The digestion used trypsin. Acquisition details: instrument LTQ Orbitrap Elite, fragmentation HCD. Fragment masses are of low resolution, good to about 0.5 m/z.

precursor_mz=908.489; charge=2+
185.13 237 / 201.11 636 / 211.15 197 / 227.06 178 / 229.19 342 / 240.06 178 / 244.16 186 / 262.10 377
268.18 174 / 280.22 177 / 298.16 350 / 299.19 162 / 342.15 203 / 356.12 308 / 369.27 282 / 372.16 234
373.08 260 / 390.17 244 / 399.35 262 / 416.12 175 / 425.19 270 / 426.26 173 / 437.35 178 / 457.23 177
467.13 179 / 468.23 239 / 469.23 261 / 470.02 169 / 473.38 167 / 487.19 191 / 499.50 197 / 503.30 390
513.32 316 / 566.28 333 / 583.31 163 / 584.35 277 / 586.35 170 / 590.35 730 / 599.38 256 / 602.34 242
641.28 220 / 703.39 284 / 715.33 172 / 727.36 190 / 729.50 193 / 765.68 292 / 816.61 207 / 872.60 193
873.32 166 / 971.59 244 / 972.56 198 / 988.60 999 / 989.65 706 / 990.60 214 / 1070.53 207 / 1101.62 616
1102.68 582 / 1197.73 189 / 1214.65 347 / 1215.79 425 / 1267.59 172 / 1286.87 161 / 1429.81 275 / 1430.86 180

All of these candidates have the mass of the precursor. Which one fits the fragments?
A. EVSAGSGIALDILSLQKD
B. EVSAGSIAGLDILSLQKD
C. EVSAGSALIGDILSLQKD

Answer: C

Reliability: firm
Interpreted peaks: 201.11 a2; 211.15 b2-H2O; 229.19 b2; 244.16 y2-H2O; 262.10 y2; 298.16 b3-H2O; 369.27 b4-H2O; 372.16 y3-H2O; 390.17 y3; 503.30 y4; 513.32 b6-H2O; 584.35 b7-H2O; 590.35 y5; 602.34 b7; 703.39 y6; 715.33 b8; 816.61 y7; 988.60 y9; 989.65 y9 isotope; 1101.62 y10; 1197.73 y11-NH3; 1214.65 y11; 1429.81 y14; 1430.86 y14 isotope